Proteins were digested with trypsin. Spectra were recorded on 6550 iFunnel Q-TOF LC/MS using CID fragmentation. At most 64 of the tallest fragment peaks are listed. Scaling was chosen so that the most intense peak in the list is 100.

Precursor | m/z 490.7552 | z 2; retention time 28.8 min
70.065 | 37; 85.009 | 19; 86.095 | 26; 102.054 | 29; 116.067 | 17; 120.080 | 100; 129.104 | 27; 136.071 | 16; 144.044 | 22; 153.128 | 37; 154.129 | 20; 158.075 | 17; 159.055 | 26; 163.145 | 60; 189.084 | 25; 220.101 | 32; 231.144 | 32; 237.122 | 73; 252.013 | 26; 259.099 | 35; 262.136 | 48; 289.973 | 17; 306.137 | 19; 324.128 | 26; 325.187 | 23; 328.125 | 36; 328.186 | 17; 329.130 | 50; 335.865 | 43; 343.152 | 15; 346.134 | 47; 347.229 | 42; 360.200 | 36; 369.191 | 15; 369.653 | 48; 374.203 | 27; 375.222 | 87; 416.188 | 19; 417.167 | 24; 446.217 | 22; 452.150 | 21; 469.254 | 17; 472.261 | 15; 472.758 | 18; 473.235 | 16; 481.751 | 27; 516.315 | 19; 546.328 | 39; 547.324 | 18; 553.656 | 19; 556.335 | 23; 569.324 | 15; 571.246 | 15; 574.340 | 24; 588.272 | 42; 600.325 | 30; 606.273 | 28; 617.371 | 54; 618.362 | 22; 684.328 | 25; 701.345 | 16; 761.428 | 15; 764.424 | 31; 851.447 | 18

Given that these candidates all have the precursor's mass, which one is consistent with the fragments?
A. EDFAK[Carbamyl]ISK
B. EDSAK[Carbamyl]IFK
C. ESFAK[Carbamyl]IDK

Final answer: C, ESFAK[Carbamyl]IDK.

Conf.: 90%
Annotation:
- 120.08: imm. F
- 375.22: y3
- 617.37: y5
- 262.14: y2
- 346.13: b3-H2O
- 588.27: b5-H2O
- 546.33: y4
- 764.42: y6
- 600.33: y5-NH3
- 102.05: a1
- 606.27: b5
- 374.20: y6-NH3(2+)
- 481.75: parent-H2O(2+)
- 86.10: imm. L/I
- 189.08: a2
- 417.17: b4-H2O
- 851.45: y7
- 701.35: b6-H2O